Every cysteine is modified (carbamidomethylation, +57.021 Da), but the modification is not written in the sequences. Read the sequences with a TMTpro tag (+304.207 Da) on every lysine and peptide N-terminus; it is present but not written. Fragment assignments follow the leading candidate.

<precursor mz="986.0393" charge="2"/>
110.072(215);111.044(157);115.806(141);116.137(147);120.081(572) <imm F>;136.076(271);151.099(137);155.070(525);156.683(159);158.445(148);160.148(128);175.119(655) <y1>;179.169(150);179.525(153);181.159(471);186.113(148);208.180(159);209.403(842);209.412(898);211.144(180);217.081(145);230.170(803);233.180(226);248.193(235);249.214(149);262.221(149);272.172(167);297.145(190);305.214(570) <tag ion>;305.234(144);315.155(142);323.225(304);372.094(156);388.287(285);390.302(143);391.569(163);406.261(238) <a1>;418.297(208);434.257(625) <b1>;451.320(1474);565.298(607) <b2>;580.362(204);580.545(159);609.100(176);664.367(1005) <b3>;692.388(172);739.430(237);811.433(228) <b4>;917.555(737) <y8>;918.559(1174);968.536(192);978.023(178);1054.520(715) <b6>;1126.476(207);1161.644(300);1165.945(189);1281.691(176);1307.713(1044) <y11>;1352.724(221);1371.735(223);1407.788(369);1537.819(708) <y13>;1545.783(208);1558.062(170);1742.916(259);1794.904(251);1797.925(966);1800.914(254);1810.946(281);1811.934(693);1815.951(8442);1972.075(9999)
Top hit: EMVFQDLLALNAFR
Certainty: highly likely, 90%
Mods: only the fixed ones
Molecular formula: C84[13C]7H144N20[15N]2O24S
Precursor error: +1.0 ppm
Intensity explained: 18%
Backbone bonds with an ion: 6 of 13
From protein: Protein SSUH2 homolog (LOC103055245, A0A9F2R896)
Residues: 69-82

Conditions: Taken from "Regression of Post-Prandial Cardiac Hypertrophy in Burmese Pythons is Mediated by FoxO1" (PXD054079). The sample was prepared from Python bivittatus. Sample details: material: heart ventricle tissue; mixed: pooled feeding timepoints (TMT multiplex). Digestion enzyme: trypsin. Mass spectrometer: Q Exactive HF-X. Processing: isotope clusters collapsed and converted to charge 1; other peaks left as measured.